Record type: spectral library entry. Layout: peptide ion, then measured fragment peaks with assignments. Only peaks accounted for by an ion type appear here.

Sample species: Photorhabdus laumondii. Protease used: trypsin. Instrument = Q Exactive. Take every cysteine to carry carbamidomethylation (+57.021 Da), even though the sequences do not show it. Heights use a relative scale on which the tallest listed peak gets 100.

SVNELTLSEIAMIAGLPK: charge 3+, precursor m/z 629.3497
(147.113, 16) <y1>
(159.113, 71) <a2>
(185.129, 10) <internal IA>
(187.108, 26) <b2>
(187.144, 12) <internal LT-28>
(201.124, 19) <internal LS>
(215.140, 18) <internal LT>
(226.155, 12) <y2-18>
(242.151, 10) <internal IAG>
(244.094, 25) <internal NE>
(244.166, 100) <y2>
(357.179, 18) <internal NEL>
(357.248, 10) <y3>
(373.189, 9) <internal MIAG>
(414.272, 29) <y4>
(430.194, 11) <b4>
(458.225, 9) <internal NELT>
(485.310, 45) <y5>
(543.277, 11) <b5>
(598.395, 43) <y6>
(626.311, 15) <b6-18>
(644.320, 12) <b6>
(729.434, 61) <y7>
(739.406, 12) <b7-18>
(800.471, 83) <y8>
(913.560, 17) <y9>
(955.475, 15) <b9-18>
(1129.632, 15) <y11>
Conf.: almost certain

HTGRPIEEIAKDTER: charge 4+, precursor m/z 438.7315
(175.119, 30) <y1>
(200.140, 9) <internal AK>
(239.114, 11) <b2>
(316.156, 8) <y5-17^2>
(324.670, 16) <y5^2>
(360.189, 10) <y6^2>
(387.205, 7) <y3-18>
(396.212, 10) <b7^2>
(405.210, 44) <y3>
(416.731, 8) <y7^2>
(434.229, 47) <y11^3>
(434.479, 43) <parent-17^4>
(451.728, 30) <b8-18^2>
(460.733, 70) <b8^2>
(505.271, 10) <y13^3>
(508.271, 18) <b9-18^2>
(517.276, 32) <b9^2>
(520.237, 100) <y4>
(538.954, 22) <y14^3>
(543.789, 14) <b10-18^2>
(552.796, 16) <b10^2>
(648.332, 34) <y5>
(719.368, 21) <y6>
(920.459, 24) <b8>
Conf.: almost certain

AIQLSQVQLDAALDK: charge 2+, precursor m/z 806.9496
(129.103, 7) <y1-18>
(147.113, 8) <y1>
(157.134, 47) <a2>
(185.129, 38) <b2>
(214.155, 17) <internal IQ-28>
(216.098, 7) <internal SQ>
(242.150, 23) <internal IQ>
(262.140, 16) <y2>
(313.187, 100) <b3>
(329.182, 9) <internal QLS>
(375.224, 13) <y3>
(426.272, 16) <b4>
(446.261, 14) <y4>
(513.305, 7) <b5>
(517.299, 23) <y5>
(632.325, 20) <y6>
(705.883, 21) <y13-18^2>
(745.408, 24) <y7>
(855.455, 7) <y8-18>
(856.443, 15) <y8-17>
(873.468, 37) <y8>
(972.537, 38) <y9>
(1083.567, 12) <y10-17>
(1100.594, 23) <y10>
(1187.627, 75) <y11>
(1300.713, 36) <y12>
(1428.770, 7) <y13>
Conf.: almost certain

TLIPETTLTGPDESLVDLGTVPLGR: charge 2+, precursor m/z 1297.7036
(187.144, 19) <a2>
(215.139, 44) <b2>
(227.103, 15) <internal PE>
(232.141, 8) <y2>
(310.140, 11) <internal PET-18>
(328.151, 25) <internal PET>
(429.199, 12) <internal PETT>
(442.278, 100) <y4>
(541.347, 12) <y5>
(542.282, 17) <internal PETTL>
(643.327, 19) <internal PETTLT>
(699.417, 27) <y7>
(738.407, 12) <b7-18>
(756.418, 9) <b7>
(812.502, 34) <y8>
(927.528, 26) <y9>
(1026.599, 12) <y10>
(1125.091, 15) <y22-18^2>
(1134.093, 43) <y22^2>
(1139.678, 9) <y11>
(1226.715, 15) <y12>
(1355.752, 13) <y13>
(1567.837, 48) <y15>
(1624.860, 90) <y16>
(1725.907, 75) <y17>
(1838.989, 24) <y18>
(1940.050, 15) <y19>
(2041.097, 9) <y20>
(2267.185, 26) <y22>
Conf.: almost certain